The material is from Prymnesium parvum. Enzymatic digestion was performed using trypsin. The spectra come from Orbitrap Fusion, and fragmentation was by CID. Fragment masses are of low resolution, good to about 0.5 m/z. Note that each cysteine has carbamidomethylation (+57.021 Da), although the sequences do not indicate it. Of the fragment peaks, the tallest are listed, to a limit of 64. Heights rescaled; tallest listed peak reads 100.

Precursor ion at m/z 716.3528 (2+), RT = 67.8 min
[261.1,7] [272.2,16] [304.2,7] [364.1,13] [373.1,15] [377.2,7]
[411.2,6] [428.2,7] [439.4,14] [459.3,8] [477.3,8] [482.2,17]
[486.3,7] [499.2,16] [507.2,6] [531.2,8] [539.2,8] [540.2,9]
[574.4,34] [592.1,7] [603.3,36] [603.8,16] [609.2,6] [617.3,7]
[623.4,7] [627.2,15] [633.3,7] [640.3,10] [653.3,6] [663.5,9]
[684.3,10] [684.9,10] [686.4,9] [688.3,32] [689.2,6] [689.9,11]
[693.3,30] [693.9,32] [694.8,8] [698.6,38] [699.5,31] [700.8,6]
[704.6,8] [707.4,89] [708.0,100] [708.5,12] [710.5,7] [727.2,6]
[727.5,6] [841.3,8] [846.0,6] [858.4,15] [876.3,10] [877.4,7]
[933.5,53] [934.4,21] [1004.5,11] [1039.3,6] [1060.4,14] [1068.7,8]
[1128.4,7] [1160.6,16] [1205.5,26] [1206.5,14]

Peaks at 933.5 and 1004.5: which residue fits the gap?
For a gap of 71.0, the match is alanine (A), with residue mass 71.0.

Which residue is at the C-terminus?
Lysine (K)

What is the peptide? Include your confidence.
LISNAGGMNPLGCK
Estimated probability: 99%
Next best: nothing close

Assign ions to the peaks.
364.1 → y3
477.3 → y4
574.4 → y5
688.3 → y6
876.3 → y8
933.5 → y9
1004.5 → y10
1205.5 → y12
603.3 → y12²⁺
428.2 → b4
499.2 → b5
858.4 → b9
1068.7 → b11
459.3 → y4-H2O
411.2 → b4-NH3
482.2 → b5-NH3
539.2 → b6-NH3
841.3 → b9-NH3
707.4 → parent-H2O²⁺
689.2 → y6+i
877.4 → y8+i
934.4 → y9+i
1206.5 → y12+i

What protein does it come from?
Terpene utilization protein AtuA (AB1Y20_018636, A0AB34JSS0), residues 103 to 116; it is shared, with other genes numbering 1.

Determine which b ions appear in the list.
b4, b5, b9 and b11.

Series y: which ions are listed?
y3, y4, y5, y6, y8, y9, y10 and y12.